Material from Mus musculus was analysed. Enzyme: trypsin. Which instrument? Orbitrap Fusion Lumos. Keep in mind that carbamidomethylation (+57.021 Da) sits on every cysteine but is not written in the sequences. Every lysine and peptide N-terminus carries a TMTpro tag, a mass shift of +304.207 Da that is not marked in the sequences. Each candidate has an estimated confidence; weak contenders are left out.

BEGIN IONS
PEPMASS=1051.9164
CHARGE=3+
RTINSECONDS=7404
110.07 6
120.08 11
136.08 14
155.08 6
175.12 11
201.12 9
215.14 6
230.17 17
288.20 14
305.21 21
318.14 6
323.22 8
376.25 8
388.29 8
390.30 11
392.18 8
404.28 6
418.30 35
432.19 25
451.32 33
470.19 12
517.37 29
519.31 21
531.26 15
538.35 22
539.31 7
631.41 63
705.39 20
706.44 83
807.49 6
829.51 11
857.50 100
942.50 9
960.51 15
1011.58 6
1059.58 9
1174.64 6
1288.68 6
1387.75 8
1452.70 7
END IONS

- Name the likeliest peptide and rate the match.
  LVNPEPGYNVSLLYDLENLPASK, probability 0.99

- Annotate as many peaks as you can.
  y1	451.32
y2	538.35
y4	706.44
b1	418.30
b2	517.37
b3	631.41
b5	857.50
b7	1011.58
b8	1174.64
b9	1288.68
b10	1387.75
a1	390.30
a5	829.51
int PG	155.08
int SL	201.12
int PGY	318.14
int LYD	392.18
int PGYN	432.19
int PGYNV	531.26
imm Y	136.08
whole tag	305.21

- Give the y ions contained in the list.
  y1, y2 and y4.

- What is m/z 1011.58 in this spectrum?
  Peak m/z 1011.58 -> b7: the first 7 residues (LVNPEPG), charge 1+.